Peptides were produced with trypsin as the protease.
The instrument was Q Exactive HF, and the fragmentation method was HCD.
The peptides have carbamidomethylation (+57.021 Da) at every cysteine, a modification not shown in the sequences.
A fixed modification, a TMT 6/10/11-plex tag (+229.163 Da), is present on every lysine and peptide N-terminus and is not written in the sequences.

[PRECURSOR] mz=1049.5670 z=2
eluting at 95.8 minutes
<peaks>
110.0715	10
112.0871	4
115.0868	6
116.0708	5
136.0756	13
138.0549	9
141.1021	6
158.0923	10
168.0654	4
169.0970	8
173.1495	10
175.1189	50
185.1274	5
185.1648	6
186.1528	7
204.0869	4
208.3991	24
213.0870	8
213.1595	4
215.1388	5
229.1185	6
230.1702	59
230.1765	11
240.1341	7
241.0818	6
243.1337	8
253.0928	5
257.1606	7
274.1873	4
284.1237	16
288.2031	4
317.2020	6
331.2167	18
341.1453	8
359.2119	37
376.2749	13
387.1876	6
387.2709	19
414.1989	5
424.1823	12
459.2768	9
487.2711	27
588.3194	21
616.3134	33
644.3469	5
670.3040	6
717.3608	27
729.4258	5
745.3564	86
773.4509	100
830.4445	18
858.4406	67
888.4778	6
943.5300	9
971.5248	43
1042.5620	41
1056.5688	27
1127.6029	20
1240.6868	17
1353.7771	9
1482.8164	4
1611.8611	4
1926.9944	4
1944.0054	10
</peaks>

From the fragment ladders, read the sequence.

Given a precursor m/z of 1049.5670 and a charge of 2+, the neutral mass equals 2097.119 Da.

In the y series, reading runs from the C-terminus and begins at water plus a proton (19.018):
y1 175.1189: +156.1011 = R
y2 274.1873: +99.0684 = V
y3 387.2709: +113.0836 = L/I
y? 773.4509: +386.1800 = an unread stretch
y? 888.4778: +115.0269 = D
y? 1056.5688: +168.0910 = a gap that could be A + P
y? 1127.6029: +71.0341 = A
y? 1240.6868: +113.0839 = L/I
y? 1353.7771: +113.0903 = L/I
y? 1482.8164: +129.0393 = E
y? 1611.8611: +129.0447 = E
Remainder from the last y ion to MH+: 486.27 = a gap that could be A + W, or C(+57.02) + P, or E + Q, after taking off the terminal +229.16

b ladder (N-terminus first), start = proton (1.007):
b1 359.2119: +358.2046 = E with the terminal +229.16
b2 487.2711: +128.0592 = Q
b3 616.3134: +129.0423 = E
b4 745.3564: +129.0430 = E
b5 858.4406: +113.0842 = L/I
b6 971.5248: +113.0842 = L/I
b7 1042.5620: +71.0372 = A

Combined: EQEELLA[168.0910]D[386.1800]LVR. These steps give only the mass of each gap. L stands for leucine or isoleucine, which have the same mass.

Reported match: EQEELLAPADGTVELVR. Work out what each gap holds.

168.0910 Da is PA, whose residues add up to 168.090.
386.1800 Da is GTVE, whose residues add up to 386.180.
Total: 2097.116 Da calculated, 2097.119 Da from the precursor.

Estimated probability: 0.99
Labelled peaks: 112.0871 R-NH3 immonium; 141.1021 int(AP-CO); 158.0923 y1-NH3; 169.0970 int(AP); 175.1189 y1; 185.1274 int(LA); 185.1648 int(LV-CO); 213.1595 int(LV); 215.1388 int(EL-CO); 229.1185 int(VE); 230.1702 tag ion; 240.1341 int(APA); 243.1337 int(EL); 257.1606 y2-NH3; 274.1873 y2; 284.1237 int(PAD); 331.2167 a1; 341.1453 int(PADG); 359.2119 b1; 387.1876 int(GTVE); 387.2709 y3; 459.2768 a2; 487.2711 b2; 588.3194 a3; 616.3134 b3; 717.3608 a4; 745.3564 b4; 773.4509 y7; 830.4445 a5; 858.4406 b5; 888.4778 y8; 943.5300 a6; 971.5248 b6; 1042.5620 b7; 1056.5688 y10; 1127.6029 y11; 1240.6868 y12; 1353.7771 y13; 1482.8164 y14; 1611.8611 y15